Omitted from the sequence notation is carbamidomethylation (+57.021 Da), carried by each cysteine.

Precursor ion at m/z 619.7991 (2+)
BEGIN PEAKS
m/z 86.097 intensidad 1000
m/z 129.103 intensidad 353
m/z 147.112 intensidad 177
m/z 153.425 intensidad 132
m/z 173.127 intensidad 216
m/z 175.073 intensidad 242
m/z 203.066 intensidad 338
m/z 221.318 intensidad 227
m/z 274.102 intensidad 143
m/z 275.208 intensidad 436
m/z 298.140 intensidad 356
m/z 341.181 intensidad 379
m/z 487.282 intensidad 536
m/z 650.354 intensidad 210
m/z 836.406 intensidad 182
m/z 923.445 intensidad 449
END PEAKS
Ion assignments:
* 86.097 = immonium L/I
* 129.103 = y1-H2O
* 147.112 = y1
* 175.073 = a2
* 203.066 = b2
* 274.102 = internal-SAD
* 275.208 = y2
* 298.140 = b3-H2O
* 341.181 = internal-PDK
* 487.282 = y4
* 650.354 = y5
* 836.406 = y7
* 923.445 = y8
Top candidate: DSLSADYPDKK [very strong]
PTMs: none
Molecular formula: C53H83N13O21
Theoretical neutral mass: 1237.5826 Da
Precursor error: +0.8 ppm
Cleavages seen: 7 of 10
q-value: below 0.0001
Order not fixed by the main ion series: D1-S2, A5-D6, P8-D9

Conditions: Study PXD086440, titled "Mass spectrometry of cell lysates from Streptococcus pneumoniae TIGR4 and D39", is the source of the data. The study's record names Streptococcus pneumoniae TIGR4 and Streptococcus pneumoniae D39. Sample conditions: strain: TIGR4; genotype: wild type; material: cell lysate; extract: size-exclusion fractions 4-5, >10 kDa, SDS-PAGE band. Proteolysis: trypsin. Spectrometer: Q Exactive HF.